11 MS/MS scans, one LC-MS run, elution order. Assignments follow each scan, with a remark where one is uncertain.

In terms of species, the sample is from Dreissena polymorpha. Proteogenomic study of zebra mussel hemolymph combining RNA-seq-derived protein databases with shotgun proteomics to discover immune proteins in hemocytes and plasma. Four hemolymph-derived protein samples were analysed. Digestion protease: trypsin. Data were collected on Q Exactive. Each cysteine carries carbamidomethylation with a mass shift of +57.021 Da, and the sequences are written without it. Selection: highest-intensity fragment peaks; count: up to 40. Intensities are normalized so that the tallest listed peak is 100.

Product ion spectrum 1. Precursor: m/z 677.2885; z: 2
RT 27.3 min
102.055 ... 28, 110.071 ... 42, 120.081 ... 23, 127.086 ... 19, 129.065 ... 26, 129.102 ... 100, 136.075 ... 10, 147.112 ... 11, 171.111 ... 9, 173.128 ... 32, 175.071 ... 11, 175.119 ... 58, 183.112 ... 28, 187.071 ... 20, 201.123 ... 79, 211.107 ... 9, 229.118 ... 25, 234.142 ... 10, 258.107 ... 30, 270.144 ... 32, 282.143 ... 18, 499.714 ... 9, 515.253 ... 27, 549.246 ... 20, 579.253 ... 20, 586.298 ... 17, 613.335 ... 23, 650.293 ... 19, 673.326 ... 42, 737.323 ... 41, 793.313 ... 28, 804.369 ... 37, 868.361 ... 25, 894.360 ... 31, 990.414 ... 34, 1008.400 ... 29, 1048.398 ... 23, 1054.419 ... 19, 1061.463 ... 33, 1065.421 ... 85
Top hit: EVAGEMSAGEAM(ox)R
Confidence in the match: 90%
Assigned peaks:
ion	m/z
y1	175.119
y5	579.253
y6	650.293
y7	737.323
y8	868.361
y10	1054.419
b2	229.118
y5-64	515.253
y7-64	673.326
y8-64	804.369
y11-64	1061.463
b2-18	211.107
b3-18	282.143
a1	102.055
a2	201.123
internal AGE	258.107

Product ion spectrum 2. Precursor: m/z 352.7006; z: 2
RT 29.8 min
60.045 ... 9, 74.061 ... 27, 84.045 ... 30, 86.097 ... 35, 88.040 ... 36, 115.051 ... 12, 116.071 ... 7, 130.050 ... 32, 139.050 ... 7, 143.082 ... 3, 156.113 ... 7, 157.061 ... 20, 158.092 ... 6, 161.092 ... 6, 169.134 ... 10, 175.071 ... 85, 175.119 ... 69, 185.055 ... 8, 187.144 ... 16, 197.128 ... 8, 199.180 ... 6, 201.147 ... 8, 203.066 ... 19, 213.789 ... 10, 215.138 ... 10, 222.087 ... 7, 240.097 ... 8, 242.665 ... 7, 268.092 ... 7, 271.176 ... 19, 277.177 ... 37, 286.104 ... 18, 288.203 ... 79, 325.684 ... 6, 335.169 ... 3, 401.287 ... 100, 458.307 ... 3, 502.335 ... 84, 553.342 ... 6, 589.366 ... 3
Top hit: not identified

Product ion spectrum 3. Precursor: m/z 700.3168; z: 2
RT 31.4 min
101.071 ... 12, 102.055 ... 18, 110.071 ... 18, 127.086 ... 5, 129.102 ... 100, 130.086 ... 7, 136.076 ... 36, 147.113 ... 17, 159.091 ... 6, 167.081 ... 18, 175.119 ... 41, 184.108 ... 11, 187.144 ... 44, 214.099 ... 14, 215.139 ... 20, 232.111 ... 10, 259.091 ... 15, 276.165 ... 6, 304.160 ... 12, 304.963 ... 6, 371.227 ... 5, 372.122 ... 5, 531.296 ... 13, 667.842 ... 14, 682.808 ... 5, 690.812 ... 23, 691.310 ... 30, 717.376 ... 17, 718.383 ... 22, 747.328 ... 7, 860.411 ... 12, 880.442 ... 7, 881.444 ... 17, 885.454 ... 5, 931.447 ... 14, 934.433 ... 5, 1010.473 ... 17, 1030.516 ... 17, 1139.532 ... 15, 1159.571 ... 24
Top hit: unidentified
Some peaks fit a peptide that may have been co-isolated: LKEVALQAEDER [z=2] - y1 175.119, y2 304.160, b3 371.227, y6 747.328, y7 860.411, y8 931.447, y9 1030.516

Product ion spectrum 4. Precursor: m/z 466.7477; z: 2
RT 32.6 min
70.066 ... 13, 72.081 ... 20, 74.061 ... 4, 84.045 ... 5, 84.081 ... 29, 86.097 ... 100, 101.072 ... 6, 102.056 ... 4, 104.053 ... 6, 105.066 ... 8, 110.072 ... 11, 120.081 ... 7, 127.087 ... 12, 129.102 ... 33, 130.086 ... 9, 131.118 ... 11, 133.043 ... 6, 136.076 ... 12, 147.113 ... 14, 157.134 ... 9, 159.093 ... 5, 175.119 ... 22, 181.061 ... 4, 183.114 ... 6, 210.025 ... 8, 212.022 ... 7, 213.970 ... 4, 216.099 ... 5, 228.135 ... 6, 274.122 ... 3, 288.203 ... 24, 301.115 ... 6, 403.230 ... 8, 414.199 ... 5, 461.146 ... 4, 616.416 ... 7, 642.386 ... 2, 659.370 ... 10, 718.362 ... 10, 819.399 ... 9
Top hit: ICGDQLVK
Confidence in the match: 55%
Assigned peaks:
ion	m/z
y1	147.113
y6	659.370
y7	819.399
b2	274.122
y1-18	129.102
y1-17	130.086
internal GDQ	301.115
internal GDQL	414.199
internal CGDQ	461.146
imm(V)	72.081
imm(Q-17)	84.045
imm(K-17)	84.081
imm(L/I)	86.097
imm(Q)	101.072
imm(C(cam))	133.043

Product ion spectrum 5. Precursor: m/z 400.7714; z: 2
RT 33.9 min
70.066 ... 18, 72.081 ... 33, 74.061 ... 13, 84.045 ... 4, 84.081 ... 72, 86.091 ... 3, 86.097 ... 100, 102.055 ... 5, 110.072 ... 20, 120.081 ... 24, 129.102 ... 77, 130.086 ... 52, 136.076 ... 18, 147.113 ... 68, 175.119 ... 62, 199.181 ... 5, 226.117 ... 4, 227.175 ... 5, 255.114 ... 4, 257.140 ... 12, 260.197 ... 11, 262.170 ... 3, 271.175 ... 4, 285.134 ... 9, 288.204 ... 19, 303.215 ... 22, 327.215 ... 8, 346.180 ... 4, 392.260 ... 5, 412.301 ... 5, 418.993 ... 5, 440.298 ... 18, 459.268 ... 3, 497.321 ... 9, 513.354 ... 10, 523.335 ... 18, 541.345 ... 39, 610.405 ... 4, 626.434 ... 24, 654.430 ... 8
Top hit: unassigned

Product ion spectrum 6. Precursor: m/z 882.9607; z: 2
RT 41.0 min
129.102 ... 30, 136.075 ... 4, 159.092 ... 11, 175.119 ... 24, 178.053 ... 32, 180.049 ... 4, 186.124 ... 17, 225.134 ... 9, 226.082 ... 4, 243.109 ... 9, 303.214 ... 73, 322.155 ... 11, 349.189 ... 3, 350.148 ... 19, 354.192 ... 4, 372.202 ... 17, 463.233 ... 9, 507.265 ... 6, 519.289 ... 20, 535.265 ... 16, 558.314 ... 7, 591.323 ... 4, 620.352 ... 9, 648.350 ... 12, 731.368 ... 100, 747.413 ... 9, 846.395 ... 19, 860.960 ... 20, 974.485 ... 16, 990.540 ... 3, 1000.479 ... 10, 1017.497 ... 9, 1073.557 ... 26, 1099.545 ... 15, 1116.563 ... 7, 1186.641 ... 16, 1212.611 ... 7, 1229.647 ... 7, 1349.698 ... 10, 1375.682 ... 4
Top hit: none found

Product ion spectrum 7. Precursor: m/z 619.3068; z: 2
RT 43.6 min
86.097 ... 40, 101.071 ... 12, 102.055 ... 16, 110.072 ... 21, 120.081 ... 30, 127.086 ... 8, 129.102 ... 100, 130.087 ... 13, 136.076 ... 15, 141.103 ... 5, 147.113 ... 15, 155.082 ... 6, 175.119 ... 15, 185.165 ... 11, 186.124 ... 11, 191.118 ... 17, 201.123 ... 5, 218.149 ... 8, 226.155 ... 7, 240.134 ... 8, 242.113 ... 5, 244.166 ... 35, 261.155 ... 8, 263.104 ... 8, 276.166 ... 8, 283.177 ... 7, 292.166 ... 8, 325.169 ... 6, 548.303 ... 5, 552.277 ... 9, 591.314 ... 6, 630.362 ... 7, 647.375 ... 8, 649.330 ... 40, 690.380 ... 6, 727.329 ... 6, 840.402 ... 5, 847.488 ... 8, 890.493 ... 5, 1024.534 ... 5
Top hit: no peptide assigned

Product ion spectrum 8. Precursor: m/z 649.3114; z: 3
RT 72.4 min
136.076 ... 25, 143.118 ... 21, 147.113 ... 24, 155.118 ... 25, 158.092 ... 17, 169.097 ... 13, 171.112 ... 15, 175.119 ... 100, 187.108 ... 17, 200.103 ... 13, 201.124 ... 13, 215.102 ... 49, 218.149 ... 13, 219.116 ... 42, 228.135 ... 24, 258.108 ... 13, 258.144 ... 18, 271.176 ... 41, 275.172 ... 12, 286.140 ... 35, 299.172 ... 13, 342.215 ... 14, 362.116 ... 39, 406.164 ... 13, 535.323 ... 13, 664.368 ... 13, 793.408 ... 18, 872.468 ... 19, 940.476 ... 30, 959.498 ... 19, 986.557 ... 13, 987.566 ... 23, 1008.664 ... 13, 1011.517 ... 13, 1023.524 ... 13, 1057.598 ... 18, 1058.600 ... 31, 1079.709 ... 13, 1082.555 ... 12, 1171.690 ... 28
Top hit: unidentified

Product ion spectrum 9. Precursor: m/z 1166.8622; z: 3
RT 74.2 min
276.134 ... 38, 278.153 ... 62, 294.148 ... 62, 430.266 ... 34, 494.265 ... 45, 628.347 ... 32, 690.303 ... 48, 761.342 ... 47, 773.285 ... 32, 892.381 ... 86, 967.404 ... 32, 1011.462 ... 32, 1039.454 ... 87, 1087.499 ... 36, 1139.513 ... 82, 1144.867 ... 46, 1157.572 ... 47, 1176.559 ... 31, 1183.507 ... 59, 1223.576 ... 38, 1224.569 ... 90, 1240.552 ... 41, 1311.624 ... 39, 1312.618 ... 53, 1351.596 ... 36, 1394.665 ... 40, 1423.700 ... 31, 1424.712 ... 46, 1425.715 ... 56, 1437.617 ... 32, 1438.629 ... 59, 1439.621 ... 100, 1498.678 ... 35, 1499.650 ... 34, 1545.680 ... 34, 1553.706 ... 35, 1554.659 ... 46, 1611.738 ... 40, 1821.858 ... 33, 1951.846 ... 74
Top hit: unknown
Some peaks fit a peptide that may have been co-isolated: FRCPEAMFQPSFLGMESAGIHETTYNSIM(ox)K [z=3] - y2 294.148, y4 494.265, b5 690.303, b6 761.342, b7 892.381, b8 1039.454, b11 1351.596, b13 1611.738

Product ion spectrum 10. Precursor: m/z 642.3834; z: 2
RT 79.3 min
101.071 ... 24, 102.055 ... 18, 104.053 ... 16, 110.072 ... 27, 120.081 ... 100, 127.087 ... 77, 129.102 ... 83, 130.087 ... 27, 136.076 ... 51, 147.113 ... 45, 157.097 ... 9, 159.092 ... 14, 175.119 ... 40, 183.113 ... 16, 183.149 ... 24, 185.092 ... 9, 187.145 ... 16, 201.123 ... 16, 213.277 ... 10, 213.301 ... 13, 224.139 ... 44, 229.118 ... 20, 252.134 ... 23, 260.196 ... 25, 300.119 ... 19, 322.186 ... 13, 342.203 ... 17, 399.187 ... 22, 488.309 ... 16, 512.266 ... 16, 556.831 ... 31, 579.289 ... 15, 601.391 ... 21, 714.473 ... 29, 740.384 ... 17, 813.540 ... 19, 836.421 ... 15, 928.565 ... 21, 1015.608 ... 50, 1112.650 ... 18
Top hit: unassigned

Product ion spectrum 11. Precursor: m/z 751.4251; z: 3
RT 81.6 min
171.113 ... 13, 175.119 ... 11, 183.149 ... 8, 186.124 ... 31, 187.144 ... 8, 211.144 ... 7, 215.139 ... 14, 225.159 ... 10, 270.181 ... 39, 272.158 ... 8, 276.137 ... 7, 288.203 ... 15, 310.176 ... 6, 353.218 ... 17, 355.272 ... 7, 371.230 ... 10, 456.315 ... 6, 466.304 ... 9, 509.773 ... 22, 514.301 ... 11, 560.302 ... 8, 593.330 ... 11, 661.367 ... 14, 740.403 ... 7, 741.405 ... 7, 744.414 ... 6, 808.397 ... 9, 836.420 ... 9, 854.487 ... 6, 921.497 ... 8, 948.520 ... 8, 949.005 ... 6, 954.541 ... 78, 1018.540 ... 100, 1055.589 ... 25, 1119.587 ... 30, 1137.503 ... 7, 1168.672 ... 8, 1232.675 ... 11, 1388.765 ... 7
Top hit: SPIRKTSVPTSAVAGQLMRPR
Confidence in the match: 35%
Assigned peaks:
ion	m/z
y1	175.119
y9^2+	514.301
y11^2+	593.330
a3	270.181